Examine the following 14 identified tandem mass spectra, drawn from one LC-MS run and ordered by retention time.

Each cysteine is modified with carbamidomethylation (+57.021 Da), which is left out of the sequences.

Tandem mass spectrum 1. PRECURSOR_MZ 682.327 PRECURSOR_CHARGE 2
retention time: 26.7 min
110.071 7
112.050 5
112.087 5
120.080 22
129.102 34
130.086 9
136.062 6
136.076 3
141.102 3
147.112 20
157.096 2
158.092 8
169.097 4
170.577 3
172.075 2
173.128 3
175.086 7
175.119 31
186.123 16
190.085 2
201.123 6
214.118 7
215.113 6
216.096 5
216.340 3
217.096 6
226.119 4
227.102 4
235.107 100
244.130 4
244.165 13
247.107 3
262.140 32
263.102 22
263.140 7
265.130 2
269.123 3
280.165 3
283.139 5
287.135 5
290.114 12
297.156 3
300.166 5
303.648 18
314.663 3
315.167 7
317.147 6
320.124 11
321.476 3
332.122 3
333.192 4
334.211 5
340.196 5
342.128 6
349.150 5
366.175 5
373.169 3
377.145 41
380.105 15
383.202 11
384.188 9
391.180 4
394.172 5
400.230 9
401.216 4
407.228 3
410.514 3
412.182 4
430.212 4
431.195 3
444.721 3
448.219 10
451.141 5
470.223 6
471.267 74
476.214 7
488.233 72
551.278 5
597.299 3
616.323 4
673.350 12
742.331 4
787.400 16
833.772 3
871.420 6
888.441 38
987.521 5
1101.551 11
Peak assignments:
imm. F 120.080
y1-H2O 129.102
y1-NH3 130.086
y1 147.112
int GV 157.096
int VT-CO 173.128
int GK 186.123
int VT 201.123
int GGV 214.118
int TN 216.096
int PE 227.102
a2 235.107
y2-H2O 244.130
y2 262.140
b2 263.102
int VTN-H2O 297.156
int NGK 300.166
int VTN 315.167
b3 320.124
int PED 342.128
a4 349.150
y3-H2O 373.169
b4 377.145
y3 391.180
int TNGK 401.216
y8^2 444.721
a5 448.219
y4-H2O 470.223
b5 476.214
y4 488.233
y11^2 551.278
y5 616.323
y6 673.350
y7 787.400
y8-NH3 871.420
y8 888.441
y9 987.521
y11 1101.551
Leading candidate: DFGGVTNGKPEDK (prob. 99%)

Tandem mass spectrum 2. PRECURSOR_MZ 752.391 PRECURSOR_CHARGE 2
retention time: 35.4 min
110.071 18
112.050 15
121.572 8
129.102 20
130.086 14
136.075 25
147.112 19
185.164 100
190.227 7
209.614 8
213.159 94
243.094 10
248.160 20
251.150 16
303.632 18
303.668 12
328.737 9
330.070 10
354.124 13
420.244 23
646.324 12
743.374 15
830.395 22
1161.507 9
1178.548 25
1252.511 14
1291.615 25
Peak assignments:
imm. H 110.071
y1-H2O 129.102
y1-NH3 130.086
imm. Y 136.075
y1 147.112
a2 185.164
b2 213.159
y2 248.160
y4 420.244
y12^2 646.324
y7 743.374
y8 830.395
y11-NH3 1161.507
y11 1178.548
y12 1291.615
Leading candidate: IVIGYQSHADTATK (prob. 99%)

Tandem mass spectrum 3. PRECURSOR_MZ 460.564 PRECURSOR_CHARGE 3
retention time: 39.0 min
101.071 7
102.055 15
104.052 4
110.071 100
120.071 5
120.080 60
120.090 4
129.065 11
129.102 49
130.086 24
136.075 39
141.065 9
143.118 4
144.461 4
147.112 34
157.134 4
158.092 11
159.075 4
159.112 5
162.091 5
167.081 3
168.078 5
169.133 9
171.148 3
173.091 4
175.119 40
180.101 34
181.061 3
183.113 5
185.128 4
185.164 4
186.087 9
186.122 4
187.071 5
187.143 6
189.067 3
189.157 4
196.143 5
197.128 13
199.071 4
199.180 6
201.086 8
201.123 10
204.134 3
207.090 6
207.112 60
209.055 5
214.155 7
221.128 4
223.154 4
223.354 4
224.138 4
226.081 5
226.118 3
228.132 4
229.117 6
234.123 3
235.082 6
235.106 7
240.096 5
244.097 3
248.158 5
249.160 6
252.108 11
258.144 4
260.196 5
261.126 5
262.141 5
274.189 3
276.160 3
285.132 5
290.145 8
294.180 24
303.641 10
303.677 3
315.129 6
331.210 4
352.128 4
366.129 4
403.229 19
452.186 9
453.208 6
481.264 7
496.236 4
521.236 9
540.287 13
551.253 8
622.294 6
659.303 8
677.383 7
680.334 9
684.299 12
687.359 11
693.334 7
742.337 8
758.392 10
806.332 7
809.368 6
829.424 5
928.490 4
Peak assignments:
imm. E 102.055
imm. H 110.071
imm. F 120.080
y1-NH3 158.092
y1 175.119
b2-NH3 235.082
b2 252.108
y2 290.145
int NAE 315.129
y3 403.229
b4 452.186
y4 540.287
b5 551.253
b6 622.294
y5 687.359
b7 693.334
y6 758.392
y7 829.424
y8 928.490
Leading candidate: HNAEVAAFHLDR (prob. 99%)

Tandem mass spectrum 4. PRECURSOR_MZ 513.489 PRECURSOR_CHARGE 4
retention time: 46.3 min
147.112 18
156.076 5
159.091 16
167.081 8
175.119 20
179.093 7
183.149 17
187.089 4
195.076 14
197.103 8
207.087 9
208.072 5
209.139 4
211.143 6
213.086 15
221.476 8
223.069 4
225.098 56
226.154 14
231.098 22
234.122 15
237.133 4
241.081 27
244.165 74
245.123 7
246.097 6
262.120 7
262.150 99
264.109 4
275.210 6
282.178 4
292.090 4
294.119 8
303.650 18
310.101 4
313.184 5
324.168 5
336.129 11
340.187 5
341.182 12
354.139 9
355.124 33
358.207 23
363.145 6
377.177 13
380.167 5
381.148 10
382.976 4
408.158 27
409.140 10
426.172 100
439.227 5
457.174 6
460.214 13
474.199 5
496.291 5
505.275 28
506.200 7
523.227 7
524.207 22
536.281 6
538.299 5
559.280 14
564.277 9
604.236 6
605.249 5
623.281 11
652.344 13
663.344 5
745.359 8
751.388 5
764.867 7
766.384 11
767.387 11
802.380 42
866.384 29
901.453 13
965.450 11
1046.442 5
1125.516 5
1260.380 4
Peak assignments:
imm. W 159.091
y1 175.119
int PL-CO 183.149
a2 197.103
b2-H2O 207.087
int HV-CO 209.139
int PL 211.143
b2 225.098
int HV 237.133
y2-NH3 245.123
b5^2 262.120
y2 262.150
b3-H2O 294.119
int SHV 324.168
int ESH-H2O 336.129
int PLE 340.187
int ESH 354.139
y3 377.177
b4-H2O 408.158
b4-NH3 409.140
b4 426.172
y4-CH4SO 460.214
b5-NH3 506.200
b5 523.227
y4 524.207
y5-CH4SO 559.280
int PLESH 564.277
y5 623.281
int PLESHV 663.344
y6-CH4SO 745.359
y13^2 764.867
y7-CH4SO 802.380
y7 866.384
y8-CH4SO 901.453
y8 965.450
Leading candidate: HSSNPPLESHVGWVM[Oxidation]DSR (prob. 99%)
Probable second peptide in the scan: EENFFNPK (2+, m/z 512.74): y1 147.112, y2 244.165, y3 358.207, y4 505.275, y5 652.344, y6 766.384

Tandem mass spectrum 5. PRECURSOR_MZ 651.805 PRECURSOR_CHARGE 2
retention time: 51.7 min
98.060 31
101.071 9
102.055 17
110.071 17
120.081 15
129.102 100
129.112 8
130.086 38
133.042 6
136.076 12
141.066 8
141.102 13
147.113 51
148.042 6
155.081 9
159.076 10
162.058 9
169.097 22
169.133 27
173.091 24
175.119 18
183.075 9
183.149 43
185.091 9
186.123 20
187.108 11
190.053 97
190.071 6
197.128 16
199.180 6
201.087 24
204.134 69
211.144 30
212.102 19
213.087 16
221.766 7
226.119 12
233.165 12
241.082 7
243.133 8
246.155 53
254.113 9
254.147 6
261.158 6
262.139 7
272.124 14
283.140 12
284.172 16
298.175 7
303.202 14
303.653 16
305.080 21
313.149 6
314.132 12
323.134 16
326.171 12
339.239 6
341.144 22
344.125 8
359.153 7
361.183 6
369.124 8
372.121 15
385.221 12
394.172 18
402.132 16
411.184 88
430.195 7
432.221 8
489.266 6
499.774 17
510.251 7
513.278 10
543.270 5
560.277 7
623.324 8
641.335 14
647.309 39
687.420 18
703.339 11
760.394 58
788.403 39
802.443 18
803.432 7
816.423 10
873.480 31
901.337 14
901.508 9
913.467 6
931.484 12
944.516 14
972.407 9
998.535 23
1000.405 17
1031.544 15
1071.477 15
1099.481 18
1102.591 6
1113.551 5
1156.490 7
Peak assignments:
imm. Q 101.071
imm. H 110.071
imm. F 120.081
y1-H2O 129.102
y1-NH3 130.086
y1 147.113
a1 162.058
b1 190.053
b2-CH4SO 241.082
y2 284.172
b2 305.080
int DPL 326.171
y3 385.221
b3 402.132
y8^2 499.774
y4 513.278
y5-H2O 623.324
y5 641.335
y6 788.403
y8 998.535
Leading candidate: [Acetyl]-M[Oxidation]DPLFQQTHK (prob. 90%)

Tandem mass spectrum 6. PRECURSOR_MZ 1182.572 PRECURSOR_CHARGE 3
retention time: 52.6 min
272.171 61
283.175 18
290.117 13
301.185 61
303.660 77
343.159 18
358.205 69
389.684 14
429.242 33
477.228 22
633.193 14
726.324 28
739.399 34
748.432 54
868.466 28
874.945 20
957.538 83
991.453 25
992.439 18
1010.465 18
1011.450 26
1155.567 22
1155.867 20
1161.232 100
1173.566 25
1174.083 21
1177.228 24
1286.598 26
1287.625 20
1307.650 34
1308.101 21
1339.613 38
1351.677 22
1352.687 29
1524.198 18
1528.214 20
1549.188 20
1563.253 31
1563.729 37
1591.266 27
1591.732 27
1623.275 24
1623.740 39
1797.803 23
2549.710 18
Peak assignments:
y3-H2O 283.175
int AAM[Oxidation] 290.117
y3 301.185
b4 343.159
y4 358.205
y5 429.242
y9 739.399
y10 868.466
y18^2 874.945
precursor-CH4SO^3 1161.232
y26^2 1287.625
b27^2 1339.613
b34^2 1623.275
b19 1797.803
Leading candidate: AEAAAAAM[Oxidation]ATPARPGEAEDAAERPLQDEPAAAAGPGK (prob. 90%)

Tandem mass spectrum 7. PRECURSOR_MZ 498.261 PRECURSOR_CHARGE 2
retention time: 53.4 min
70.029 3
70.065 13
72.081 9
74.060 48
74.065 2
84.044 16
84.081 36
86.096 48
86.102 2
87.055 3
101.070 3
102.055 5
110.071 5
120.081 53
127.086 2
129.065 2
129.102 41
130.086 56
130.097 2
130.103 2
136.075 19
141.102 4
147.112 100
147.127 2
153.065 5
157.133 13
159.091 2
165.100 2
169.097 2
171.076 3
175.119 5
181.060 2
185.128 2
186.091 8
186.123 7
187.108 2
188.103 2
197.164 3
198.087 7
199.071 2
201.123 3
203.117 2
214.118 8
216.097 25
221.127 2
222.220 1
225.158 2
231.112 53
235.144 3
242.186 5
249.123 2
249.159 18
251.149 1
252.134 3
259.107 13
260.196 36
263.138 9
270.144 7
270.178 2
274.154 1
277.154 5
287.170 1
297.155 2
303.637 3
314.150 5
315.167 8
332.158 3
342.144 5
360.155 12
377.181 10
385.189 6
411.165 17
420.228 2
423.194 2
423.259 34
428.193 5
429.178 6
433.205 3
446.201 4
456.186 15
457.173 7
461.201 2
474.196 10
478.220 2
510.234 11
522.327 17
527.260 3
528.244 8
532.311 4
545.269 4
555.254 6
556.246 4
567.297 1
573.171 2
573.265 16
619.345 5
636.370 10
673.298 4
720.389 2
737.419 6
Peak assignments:
imm. T 74.060
imm. Q-NH3 84.044
imm. K-NH3 84.081
imm. L/I 86.096
imm. N 87.055
a1 101.070
imm. F 120.081
y1-H2O 129.102
y1-NH3 130.086
y1 147.112
y2-H2O 242.186
b2-NH3 259.107
y2 260.196
b3-NH3 360.155
b3 377.181
b4-NH3 461.201
y6 619.345
y7 720.389
Leading candidate: QFTTSGNLK (prob. 95%)

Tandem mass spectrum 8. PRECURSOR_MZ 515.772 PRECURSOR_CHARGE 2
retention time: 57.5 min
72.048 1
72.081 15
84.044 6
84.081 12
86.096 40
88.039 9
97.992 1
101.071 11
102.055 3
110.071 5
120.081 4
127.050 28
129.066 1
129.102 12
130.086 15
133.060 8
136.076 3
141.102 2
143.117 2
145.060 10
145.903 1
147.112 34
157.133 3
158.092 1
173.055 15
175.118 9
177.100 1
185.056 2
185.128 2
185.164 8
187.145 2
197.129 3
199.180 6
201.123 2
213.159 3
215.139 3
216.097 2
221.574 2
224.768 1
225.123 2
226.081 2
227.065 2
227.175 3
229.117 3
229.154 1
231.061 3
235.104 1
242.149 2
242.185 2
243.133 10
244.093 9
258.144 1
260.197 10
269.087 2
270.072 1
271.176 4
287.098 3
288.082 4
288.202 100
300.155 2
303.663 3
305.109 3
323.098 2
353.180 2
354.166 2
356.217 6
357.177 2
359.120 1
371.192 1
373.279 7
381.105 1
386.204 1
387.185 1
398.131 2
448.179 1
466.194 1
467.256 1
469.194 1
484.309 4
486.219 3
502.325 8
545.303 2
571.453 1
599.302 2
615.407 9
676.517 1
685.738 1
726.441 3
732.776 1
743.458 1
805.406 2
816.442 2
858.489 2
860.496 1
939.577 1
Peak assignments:
imm. E-H2O 84.044
imm. K-NH3 84.081
imm. L/I 86.096
imm. D 88.039
imm. Q 101.071
imm. E 102.055
y1-H2O 129.102
y1-NH3 130.086
a2 145.060
y1 147.112
b2 173.055
y2-H2O 242.185
y2 260.197
b3-H2O 270.072
b3 288.082
int QLE-H2O 353.180
int LEL 356.217
int DQL 357.177
int DDQ 359.120
int QLE 371.192
y3 373.279
b4-H2O 398.131
y4-H2O 484.309
int DQLE 486.219
y4 502.325
y5 615.407
y6-NH3 726.441
y6 743.458
y7 858.489
Leading candidate: GDDQLELIK (prob. 99%)

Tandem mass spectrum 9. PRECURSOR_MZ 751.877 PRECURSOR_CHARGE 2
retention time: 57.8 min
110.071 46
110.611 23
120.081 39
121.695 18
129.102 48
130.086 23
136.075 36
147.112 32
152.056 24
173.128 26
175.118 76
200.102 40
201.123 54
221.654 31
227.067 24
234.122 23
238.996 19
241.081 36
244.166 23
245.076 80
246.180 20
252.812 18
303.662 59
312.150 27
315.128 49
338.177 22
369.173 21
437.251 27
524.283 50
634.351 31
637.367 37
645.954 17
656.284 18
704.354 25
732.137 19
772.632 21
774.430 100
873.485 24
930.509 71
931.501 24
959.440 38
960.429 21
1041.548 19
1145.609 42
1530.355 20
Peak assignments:
imm. H 110.071
imm. Y 136.075
int IS-CO 173.128
y1 175.118
int IS 201.123
b2-H2O 227.067
b2 245.076
y2 338.177
y3 437.251
y4 524.283
y5 637.367
y6 774.430
y7 873.485
y8 930.509
y9-NH3 1041.548
y10 1145.609
Leading candidate: EDISQGVHISVYR (prob. 90%)

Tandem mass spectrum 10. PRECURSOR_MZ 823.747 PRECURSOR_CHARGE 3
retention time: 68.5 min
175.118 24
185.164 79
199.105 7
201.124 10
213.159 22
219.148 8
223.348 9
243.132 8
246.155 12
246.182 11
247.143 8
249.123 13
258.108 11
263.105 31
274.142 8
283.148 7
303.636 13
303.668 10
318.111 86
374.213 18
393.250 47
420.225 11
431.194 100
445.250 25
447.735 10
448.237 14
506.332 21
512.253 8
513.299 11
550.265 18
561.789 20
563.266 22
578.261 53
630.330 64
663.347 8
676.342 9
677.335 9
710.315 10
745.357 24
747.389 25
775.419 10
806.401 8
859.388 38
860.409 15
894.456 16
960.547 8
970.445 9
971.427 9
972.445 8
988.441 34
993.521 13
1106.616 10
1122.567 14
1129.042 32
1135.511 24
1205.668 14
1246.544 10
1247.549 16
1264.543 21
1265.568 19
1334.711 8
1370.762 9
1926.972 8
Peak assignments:
y1 175.118
a2 185.164
b2 213.159
y2 246.155
y4 374.213
y5 445.250
int PGRH 448.237
int PGRHD 563.266
y7 630.330
y8 745.357
b7 775.419
y10 988.441
b10 1106.616
y21^2 1129.042
y11 1135.511
b11 1205.668
y12-H2O 1246.544
y12 1264.543
b12 1334.711
Leading candidate: LVPGRHDIAFVEFENDGQAGAAR (prob. 99%)

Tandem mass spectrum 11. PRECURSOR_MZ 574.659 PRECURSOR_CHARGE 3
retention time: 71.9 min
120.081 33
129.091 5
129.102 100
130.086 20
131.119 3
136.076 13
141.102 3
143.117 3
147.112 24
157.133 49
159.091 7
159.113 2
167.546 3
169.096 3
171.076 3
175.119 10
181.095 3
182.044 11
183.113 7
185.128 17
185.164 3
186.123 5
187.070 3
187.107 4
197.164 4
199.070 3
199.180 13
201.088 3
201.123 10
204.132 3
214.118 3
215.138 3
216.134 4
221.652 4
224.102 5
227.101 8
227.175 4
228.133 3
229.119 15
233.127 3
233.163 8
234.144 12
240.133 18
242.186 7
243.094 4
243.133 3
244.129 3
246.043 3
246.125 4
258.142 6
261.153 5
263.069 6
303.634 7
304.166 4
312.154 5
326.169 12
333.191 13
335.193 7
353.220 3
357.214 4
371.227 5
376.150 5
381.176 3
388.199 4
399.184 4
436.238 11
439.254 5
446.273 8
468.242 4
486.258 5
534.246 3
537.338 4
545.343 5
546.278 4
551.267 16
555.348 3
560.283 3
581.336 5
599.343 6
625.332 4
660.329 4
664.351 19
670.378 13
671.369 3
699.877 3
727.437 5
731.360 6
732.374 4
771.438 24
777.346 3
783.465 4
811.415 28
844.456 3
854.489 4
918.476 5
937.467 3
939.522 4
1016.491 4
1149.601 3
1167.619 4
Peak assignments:
imm. F 120.081
y1-H2O 129.102
y1-NH3 130.086
y1 147.112
a2 157.133
b2 185.128
y2-H2O 216.134
y2 234.144
y3 335.193
int LEK-H2O 353.220
int KID 357.214
int LEK 371.227
y4 436.238
int EKID 486.258
y5-NH3 534.246
b5-H2O 537.338
y5 551.267
b5 555.348
y6 664.351
b6 670.378
b7 783.465
y7 811.415
y8 939.522
y10-H2O 1149.601
y10 1167.619
Leading candidate: ALEKIDLKFIDTTSK (prob. 99%)

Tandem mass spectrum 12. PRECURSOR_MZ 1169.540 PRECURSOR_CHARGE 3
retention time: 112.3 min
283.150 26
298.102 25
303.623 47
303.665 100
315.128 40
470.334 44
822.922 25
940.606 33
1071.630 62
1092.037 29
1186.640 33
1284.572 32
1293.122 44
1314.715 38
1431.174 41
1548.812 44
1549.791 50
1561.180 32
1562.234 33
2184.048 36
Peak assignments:
b3-NH3 298.102
b3 315.128
y4 470.334
y9 1071.630
y18^2 1092.037
y11 1314.715
y13 1548.812
Leading candidate: GQEAGGFFEDASQYDENLSFQDMNLSRPLLK (prob. 90%)

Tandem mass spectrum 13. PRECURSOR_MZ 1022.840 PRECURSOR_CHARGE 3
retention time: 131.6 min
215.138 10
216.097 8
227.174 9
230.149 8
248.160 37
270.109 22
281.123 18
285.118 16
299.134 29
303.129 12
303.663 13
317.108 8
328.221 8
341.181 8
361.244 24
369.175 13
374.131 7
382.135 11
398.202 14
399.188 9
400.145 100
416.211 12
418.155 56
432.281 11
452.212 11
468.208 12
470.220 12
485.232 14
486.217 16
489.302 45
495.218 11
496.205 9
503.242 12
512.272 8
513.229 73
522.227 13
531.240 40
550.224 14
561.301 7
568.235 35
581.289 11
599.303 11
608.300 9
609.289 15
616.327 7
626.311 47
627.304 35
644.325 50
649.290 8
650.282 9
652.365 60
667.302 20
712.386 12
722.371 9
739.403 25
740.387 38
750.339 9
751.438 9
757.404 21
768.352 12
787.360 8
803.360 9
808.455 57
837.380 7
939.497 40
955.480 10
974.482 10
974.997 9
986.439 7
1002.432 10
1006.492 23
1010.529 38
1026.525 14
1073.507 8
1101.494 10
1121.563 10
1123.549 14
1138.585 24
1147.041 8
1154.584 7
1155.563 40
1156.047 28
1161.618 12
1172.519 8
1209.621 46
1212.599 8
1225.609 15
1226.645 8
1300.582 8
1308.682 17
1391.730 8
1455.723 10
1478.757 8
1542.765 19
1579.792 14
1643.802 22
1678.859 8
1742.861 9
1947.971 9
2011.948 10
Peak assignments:
int TI 215.138
int NT 216.097
int IL 227.174
y2-H2O 230.149
y2 248.160
int PGD 270.109
int PSN-H2O 281.123
int SNT-H2O 285.118
int PSN 299.134
int SNT 303.129
b3 317.108
int TIL 328.221
y3 361.244
int PGDV 369.175
b4-H2O 400.145
int SNTI 416.211
b4 418.155
y4 432.281
int PGDVT 470.220
y5 489.302
a5 503.242
b5-H2O 513.229
b5 531.240
int PSNPGD 568.235
a6 616.327
b6-H2O 626.311
b6-NH3 627.304
b6 644.325
y6 652.365
b7-H2O 739.403
b7-NH3 740.387
y7 751.438
b7 757.404
y8 808.455
y9 939.497
y28^3 955.480
y20^2 1006.492
y10 1010.529
y11-NH3 1121.563
y23-CH4SO^2 1123.549
y11 1138.585
y23-NH3^2 1147.041
y23^2 1155.563
b12 1209.621
y13 1308.682
y14-CH4SO 1391.730
y14 1455.723
y15-CH4SO 1478.757
y15 1542.765
y16 1643.802
y17 1742.861
y20-CH4SO 1947.971
y20 2011.948
Leading candidate: DSNTILLPSNPGDVTSM[Oxidation]VAQAMGVYGALTK (prob. 99%)

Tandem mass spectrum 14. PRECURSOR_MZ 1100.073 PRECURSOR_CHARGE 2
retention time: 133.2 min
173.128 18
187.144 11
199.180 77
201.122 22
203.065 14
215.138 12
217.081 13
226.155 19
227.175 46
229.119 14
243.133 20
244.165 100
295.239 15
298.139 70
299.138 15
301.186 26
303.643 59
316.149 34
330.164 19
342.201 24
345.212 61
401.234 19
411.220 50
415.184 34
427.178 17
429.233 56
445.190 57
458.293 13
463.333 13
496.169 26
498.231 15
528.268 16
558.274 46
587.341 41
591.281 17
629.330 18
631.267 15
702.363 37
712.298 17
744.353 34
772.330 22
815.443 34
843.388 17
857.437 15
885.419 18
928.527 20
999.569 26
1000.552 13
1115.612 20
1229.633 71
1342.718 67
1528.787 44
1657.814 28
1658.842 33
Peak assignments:
int SL-CO 173.128
int IT-CO 187.144
a2 199.180
int SL 201.122
int DS 203.065
int IT 215.138
y2-H2O 226.155
b2 227.175
int ID 229.119
int LE 243.133
y2 244.165
int IDS-H2O 298.139
int IDS 316.149
int SLE 330.164
b3 342.201
y3 345.212
b4-H2O 411.220
int LDDA 415.184
b4 429.233
int DSLE 445.190
y4 458.293
y5 587.341
y6 702.363
y7 815.443
b7 857.437
y8 928.527
y9 999.569
y11 1229.633
y12 1342.718
y13 1528.787
y14 1657.814
Leading candidate: IIDSLEWLDDAIIDEITPK (prob. 99%)

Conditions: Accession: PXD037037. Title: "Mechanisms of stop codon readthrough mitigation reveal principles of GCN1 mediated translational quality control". The study covers Caenorhabditis elegans and Homo sapiens. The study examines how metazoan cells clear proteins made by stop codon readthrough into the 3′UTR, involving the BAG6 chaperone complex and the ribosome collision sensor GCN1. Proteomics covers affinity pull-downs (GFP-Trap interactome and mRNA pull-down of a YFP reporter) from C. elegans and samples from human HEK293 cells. The peptides come from proteins digested with trypsin. Mass spectrometer Q Exactive HF, fragmentation HCD.